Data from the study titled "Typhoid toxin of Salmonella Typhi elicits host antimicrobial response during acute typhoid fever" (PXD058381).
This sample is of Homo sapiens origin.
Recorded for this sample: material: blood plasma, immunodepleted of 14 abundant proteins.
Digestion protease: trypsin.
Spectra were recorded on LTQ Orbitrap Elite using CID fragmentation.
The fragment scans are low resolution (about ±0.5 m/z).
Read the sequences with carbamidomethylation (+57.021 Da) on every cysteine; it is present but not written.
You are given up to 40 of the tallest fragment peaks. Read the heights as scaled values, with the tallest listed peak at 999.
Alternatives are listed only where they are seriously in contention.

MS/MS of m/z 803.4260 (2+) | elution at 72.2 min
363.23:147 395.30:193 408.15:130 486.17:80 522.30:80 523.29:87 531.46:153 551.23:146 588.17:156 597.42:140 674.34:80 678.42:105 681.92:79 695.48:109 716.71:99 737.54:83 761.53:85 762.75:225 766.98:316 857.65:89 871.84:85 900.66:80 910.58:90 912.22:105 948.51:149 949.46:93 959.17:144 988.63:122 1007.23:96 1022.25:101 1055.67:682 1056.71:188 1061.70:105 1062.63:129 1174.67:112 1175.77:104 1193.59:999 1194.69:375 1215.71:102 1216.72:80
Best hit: [+27.9949]-AGPHCPTAQLIATLK 30%
Measured neutral mass: 1604.837 Da
Matched peaks: a(4) at 363.23, a(5) at 523.29, b(10)^2 at 531.46, b(5) at 551.23, y(8) at 857.65, b(9) at 948.51, b(9) isotope at 949.46, y(10) at 1055.67, y(10) isotope at 1056.71, b(11) at 1174.67, b(11) isotope at 1175.77, y(11) at 1215.71, y(11) isotope at 1216.72